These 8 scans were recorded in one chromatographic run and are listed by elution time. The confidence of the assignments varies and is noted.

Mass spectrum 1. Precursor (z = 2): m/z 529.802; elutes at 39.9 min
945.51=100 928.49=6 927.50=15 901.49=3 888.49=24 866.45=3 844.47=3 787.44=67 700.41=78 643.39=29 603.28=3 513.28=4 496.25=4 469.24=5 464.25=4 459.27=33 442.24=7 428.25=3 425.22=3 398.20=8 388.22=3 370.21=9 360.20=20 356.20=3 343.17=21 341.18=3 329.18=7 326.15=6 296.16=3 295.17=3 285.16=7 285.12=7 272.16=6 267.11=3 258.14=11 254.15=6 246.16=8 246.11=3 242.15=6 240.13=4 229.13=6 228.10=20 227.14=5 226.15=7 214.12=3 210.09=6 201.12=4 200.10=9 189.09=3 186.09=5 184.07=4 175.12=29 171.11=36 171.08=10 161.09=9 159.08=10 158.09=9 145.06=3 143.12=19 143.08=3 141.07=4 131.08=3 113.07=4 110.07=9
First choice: IGTSGLAVNAR (confidence 0.99)
Neutral mass: 1057.589 Da
Interpreted peaks:
int(GT-28)	131.08
int(GT-18)	141.07
a2	143.12
int(SG)	145.06
y1-17	158.09
int(GT)	159.08
int(TS-28)	161.09
int(TS-18)	171.08
b2	171.11
y1	175.12
int(NA)	186.09
int(TS)	189.09
int(VN)	214.12
int(GTS-18)	228.10
y2-17	229.13
int(SGL-18)	240.13
int(GLA)	242.15
int(GTS)	246.11
y2	246.16
b3-18	254.15
int(SGL)	258.14
b3	272.16
int(AVN)	285.16
int(SGLA)	329.18
b4-18	341.18
y3-17	343.17
int(AVNA)	356.20
y3	360.20
b5-18	398.20
y4-17	442.24
y4	459.27
y10-18^2+	464.25
y5-17	513.28
y6	643.39
y7	700.41
y8	787.44
y9	888.49
y10-18	927.50
y10-17	928.49
y10	945.51

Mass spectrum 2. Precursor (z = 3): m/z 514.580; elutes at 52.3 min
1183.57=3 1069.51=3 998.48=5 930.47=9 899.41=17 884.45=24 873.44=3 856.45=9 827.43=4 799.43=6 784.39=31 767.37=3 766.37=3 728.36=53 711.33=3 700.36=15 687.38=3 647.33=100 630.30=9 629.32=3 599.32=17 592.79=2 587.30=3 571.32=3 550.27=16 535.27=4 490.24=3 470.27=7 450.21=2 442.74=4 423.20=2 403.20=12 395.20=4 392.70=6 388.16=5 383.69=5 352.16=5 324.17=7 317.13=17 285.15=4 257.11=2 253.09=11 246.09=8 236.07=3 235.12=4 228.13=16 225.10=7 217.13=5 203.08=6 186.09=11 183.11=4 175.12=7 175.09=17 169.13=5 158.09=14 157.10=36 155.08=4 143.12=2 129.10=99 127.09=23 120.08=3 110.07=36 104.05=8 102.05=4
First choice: GVAMNAVDHPFGGGGR (confidence 0.99)
Neutral mass: 1540.718 Da
Interpreted peaks:
imm M	104.05
imm H	110.07
imm F	120.08
a2	129.10
b2	157.10
y1-17	158.09
int(AM-28)	175.09
y1	175.12
int(NA)	186.09
int(AM)	203.08
int(DH-28)	225.10
b3	228.13
int(HP)	235.12
int(MN)	246.09
int(DH)	253.09
int(NAV)	285.15
int(AMN)	317.13
y7^2+	324.17
int(VDH)	352.16
int(AMNA)	388.16
y8^2+	392.70
y5	403.20
int(AVDH)	423.20
y9^2+	450.21
y11^2+	535.27
y6	550.27
y7-17	630.30
y7	647.33
y8-17	767.37
y8	784.39
y9	899.41
y10	998.48
y11	1069.51
y12	1183.57

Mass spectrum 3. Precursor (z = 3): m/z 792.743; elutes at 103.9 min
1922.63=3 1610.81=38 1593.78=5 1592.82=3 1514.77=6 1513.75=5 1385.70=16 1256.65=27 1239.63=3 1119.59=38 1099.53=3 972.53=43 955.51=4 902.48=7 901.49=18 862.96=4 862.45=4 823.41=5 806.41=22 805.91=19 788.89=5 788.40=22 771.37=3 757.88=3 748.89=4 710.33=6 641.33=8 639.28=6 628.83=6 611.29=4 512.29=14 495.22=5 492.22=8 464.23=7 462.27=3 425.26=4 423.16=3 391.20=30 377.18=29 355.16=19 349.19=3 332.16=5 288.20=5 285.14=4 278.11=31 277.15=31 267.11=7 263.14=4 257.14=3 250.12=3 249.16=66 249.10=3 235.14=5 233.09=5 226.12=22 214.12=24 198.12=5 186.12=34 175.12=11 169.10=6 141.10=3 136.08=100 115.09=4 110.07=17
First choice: IYNVYLPQEHFALFESHLR (confidence 0.99)
Neutral mass: 2375.207 Da
Interpreted peaks:
imm H	110.07
imm Y	136.08
y1	175.12
int(NV-28)	186.12
int(PQ-28)	198.12
int(NV)	214.12
int(PQ)	226.12
int(VY-28)	235.14
int(EH-18)	249.10
a2	249.16
int(YN-28)	250.12
int(HF-28)	257.14
int(VY)	263.14
int(EH)	267.11
b2	277.15
int(YN)	278.11
int(HF)	285.14
y2	288.20
int(PQE)	355.16
int(YNV)	377.18
b3	391.20
y3	425.26
int(PQEH)	492.22
y4	512.29
y10^2+	628.83
y5	641.33
int(PQEHFA)	710.33
y6-17	771.37
y6	788.40
y13^2+	805.91
y13^2+ isotope	806.41
y14^2+	862.45
y7	901.49
y8-17	955.51
y8	972.53
y9	1119.59
y10	1256.65
y11	1385.70
y12	1513.75
y13-17	1593.78
y13	1610.81

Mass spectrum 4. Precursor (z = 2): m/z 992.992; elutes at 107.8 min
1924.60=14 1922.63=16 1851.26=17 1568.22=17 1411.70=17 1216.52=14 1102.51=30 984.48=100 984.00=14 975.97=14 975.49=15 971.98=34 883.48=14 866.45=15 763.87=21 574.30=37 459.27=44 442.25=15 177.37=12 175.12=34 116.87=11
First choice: RRAEAAIDAAAEADDAAAAR (confidence 0.60)
Neutral mass: 1983.969 Da
Interpreted peaks:
y1	175.12
y5-17	442.25
y5	459.27
y6	574.30
b15^2+	763.87
b8-17	866.45
b8	883.48
precursor-18^2+	984.00
precursor-17^2+	984.48
y12	1102.51
b14	1411.70

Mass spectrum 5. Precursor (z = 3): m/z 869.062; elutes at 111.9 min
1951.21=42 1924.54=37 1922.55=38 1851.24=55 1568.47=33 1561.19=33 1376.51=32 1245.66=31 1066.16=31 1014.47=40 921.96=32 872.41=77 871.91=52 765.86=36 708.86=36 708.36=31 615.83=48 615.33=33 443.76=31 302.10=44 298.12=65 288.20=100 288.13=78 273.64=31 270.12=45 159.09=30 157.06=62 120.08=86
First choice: EWFDGEVPDDADLDDERLAELR (confidence 0.90)
Neutral mass: 2604.164 Da
Interpreted peaks:
imm F	120.08
imm W	159.09
a2	288.13
y2	288.20
b2-18	298.12
int(DGE)	302.10
y7^2+	443.76
y10^2+	615.33
y10^2+ isotope	615.83
y12^2+	708.36
y12^2+ isotope	708.86
y13^2+	765.86
y15^2+	871.91
y15^2+ isotope	872.41
y18^2+	1014.47
b12	1376.51

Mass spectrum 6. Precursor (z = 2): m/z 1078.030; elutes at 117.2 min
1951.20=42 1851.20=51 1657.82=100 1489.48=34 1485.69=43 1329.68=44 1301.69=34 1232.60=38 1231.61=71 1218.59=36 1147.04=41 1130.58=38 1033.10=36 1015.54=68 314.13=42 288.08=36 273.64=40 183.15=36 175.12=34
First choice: DDGPLPDTITDTIEAQNAIR (confidence 0.90)
Neutral mass: 2154.045 Da
Interpreted peaks:
y1	175.12
b3	288.08
int(PDT)	314.13
y9	1015.54
y10	1130.58
y11	1231.61
y15	1657.82

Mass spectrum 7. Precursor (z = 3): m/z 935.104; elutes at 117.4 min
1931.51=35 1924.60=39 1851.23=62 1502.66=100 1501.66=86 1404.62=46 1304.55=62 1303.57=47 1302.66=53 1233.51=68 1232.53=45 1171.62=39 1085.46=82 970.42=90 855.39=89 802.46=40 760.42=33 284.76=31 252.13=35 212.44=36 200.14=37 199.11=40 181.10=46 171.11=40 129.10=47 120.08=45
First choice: AKVFENLPNTGMPTAFDDFEEFQR (confidence 0.90)
Neutral mass: 2802.290 Da
Interpreted peaks:
imm F	120.08
int(PT-28)	171.11
int(PT-18)	181.10
int(PT)	199.11
b2	200.14
b7	802.46
y6	855.39
y7	970.42
y8	1085.46
b11	1171.62
y9	1232.53
b12	1302.66
y10	1303.57
y11	1404.62
y12	1501.66
y12 isotope	1502.66

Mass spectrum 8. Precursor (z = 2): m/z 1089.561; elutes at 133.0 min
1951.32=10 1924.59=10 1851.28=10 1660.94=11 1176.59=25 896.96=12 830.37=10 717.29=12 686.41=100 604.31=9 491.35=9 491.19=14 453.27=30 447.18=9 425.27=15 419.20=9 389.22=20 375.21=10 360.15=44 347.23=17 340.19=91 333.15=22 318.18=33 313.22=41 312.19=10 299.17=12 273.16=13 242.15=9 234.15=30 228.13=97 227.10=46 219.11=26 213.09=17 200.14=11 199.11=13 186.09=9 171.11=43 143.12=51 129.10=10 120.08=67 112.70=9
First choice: AVGLFANIESPDFMPELISK (confidence 0.90)
Neutral mass: 2177.107 Da
Interpreted peaks:
imm F	120.08
y1-18	129.10
a2	143.12
b2	171.11
int(AN)	186.09
int(PE-28)	199.11
a3	200.14
int(PD)	213.09
int(FA)	219.11
int(PE)	227.10
b3	228.13
y2	234.15
int(ANI)	299.17
int(GLF)	318.18
int(FAN)	333.15
int(PEL)	340.19
y3	347.23
int(PDF)	360.15
int(GLFA)	389.22
int(PELI)	453.27
int(PDFM)	491.19
y6	686.41
int(PDFMPE)	717.29
y10	1176.59

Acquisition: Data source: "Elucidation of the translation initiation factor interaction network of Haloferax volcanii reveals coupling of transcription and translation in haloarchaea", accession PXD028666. Species sampled: Haloferax volcanii. Experimental condition: material: cytoplasmic extract, nickel affinity eluate; extract: His6-tag co-affinity isolation, tryptic digest. Enzyme used for proteolysis: trypsin. Acquired on LTQ Orbitrap Velos with HCD.